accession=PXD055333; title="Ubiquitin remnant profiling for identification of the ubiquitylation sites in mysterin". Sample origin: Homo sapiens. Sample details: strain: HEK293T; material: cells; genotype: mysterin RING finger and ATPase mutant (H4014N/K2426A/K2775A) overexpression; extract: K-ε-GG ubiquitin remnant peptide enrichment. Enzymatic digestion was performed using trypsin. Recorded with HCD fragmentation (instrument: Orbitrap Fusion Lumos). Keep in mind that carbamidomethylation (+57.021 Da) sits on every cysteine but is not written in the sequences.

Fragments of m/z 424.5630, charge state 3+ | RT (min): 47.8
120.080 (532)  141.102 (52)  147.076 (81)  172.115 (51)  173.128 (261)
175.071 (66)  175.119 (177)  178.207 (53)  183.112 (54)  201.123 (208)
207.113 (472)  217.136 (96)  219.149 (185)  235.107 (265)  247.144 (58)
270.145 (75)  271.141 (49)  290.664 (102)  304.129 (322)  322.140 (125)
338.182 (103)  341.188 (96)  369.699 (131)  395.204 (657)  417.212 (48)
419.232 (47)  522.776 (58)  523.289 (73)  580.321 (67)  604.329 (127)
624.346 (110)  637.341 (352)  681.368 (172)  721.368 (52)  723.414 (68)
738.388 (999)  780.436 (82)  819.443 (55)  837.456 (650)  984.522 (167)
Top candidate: LSSFVTK(+114.04)GYR [99%]
Mods: a diglycine remnant of ubiquitin on K7
Molecular formula: C57H90N16O17
Precursor mass error: +0.1 ppm
Explained intensity: 83%
Bonds covered: 8 of 9
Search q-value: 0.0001
Protein: Multifunctional protein CAD (CAD, P27708)
Species: Homo sapiens
Observed mass: 1270.667 Da
Assigned peaks:
738.39 → y5
395.20 → y3
837.46 → y6
120.08 → Imm-F
207.11 → internal SF-CO
637.34 → y4
304.13 → internal SSF-H2O
235.11 → internal SF
173.13 → a2
201.12 → b2
219.15 → internal FV-CO
175.12 → y1
984.52 → y7
369.70 → y5^2
322.14 → internal SSF
338.18 → y2
147.08 → internal SS-CO
270.15 → b3-H2O
175.07 → internal SS
247.14 → internal FV
819.44 → y6-H2O
183.11 → b2-H2O
721.37 → y5-NH3
417.21 → b4-H2O
419.23 → y6^2